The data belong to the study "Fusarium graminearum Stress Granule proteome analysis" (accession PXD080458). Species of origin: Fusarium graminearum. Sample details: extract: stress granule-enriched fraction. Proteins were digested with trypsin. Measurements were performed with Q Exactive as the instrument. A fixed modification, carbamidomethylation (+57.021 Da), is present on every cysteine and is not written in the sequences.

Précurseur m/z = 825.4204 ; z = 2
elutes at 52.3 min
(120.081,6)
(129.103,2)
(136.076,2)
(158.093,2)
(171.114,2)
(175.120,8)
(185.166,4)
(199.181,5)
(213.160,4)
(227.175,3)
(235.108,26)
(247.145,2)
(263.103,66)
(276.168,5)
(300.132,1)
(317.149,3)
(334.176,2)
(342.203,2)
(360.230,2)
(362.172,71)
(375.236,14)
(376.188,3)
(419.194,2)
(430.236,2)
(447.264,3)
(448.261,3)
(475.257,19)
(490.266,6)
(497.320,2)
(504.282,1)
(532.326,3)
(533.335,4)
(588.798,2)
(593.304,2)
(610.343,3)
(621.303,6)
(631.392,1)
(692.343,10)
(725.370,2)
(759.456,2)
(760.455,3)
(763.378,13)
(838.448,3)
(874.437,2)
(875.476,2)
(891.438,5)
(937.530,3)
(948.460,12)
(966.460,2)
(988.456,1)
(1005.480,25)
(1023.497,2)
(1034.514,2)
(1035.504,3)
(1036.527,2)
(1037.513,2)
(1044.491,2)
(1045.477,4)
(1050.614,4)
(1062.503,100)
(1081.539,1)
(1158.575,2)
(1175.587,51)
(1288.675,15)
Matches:
1. DFVILGGGQAAMDVTR [99%]
Formula: C71H116N20O23S; Precursor error: +1.2 ppm; Matched intensity: 87%; Backbone bonds with an ion: 14 of 15; From protein: Eukaryotic translation initiation factor 3 subunit I (TIF34, A0A2H3FFC3); Protein positions: 245-260; Observed mass: 1648.826 Da; Order not shown by the fragments: D1-F2
What each peak is: 175.120 (y1 +R); 276.168 (y2 +T); 375.236 (y3 +V); 490.266 (y4 +D); 621.303 (y5 +M); 692.343 (y6 +A); 763.378 (y7 +A); 891.438 (y8 +Q); 948.460 (y9 +G); 1005.480 (y10 +G); 1062.503 (y11 +G); 1175.587 (y12 +L); 1288.675 (y13 +I); 263.103 (b2 +DF); 362.172 (b3 +V); 475.257 (b4 +I); 158.093 (y1-17); 988.456 (y10-17); 1044.491 (y11-18); 1045.477 (y11-17); 235.108 (a2); 334.176 (a3); 447.264 (a4); 171.114 (LG internal); 185.166 (VI-28 internal); 199.181 (IL-28 internal); 213.160 (VI internal); 227.175 (IL internal); 247.145 (FV internal); 300.132 (GGGQ internal); 360.230 (FVI internal); 120.081 (F immonium)